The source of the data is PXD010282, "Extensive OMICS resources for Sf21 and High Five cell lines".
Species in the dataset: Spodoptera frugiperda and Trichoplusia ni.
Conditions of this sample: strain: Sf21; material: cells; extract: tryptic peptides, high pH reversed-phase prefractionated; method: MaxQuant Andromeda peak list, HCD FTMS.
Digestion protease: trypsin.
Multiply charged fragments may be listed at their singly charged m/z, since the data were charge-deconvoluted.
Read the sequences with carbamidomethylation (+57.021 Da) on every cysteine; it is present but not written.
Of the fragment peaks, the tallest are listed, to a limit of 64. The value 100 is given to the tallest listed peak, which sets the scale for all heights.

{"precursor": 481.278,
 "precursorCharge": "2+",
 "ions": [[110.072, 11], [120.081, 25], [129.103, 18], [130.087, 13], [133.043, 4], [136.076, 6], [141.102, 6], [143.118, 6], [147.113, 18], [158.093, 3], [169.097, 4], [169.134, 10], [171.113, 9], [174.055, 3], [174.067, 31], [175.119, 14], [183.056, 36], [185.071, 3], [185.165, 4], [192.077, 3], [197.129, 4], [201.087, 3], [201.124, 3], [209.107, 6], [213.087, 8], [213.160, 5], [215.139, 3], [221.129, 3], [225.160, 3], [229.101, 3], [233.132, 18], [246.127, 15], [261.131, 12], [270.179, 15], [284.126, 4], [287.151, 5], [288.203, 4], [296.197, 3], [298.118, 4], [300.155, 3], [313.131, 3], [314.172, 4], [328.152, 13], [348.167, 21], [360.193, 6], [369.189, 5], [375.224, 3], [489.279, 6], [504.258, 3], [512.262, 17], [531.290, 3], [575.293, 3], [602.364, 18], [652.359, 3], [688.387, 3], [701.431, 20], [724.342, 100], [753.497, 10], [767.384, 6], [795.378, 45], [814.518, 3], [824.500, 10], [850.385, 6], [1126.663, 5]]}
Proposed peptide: M(+15.99)LVLSNLR - 99%
Modifications: oxidation on M1 | Intensity explained: 15% | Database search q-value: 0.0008
Annotation: 175.119 y1 | 288.203 y2 | 489.279 y4 | 602.364 y5 | 701.431 y6 | 814.518 y7 | 360.193 b3 | 158.093 y1-NH3 | 197.129 b2-CH4SO | 296.197 b3-CH4SO | 233.132 a2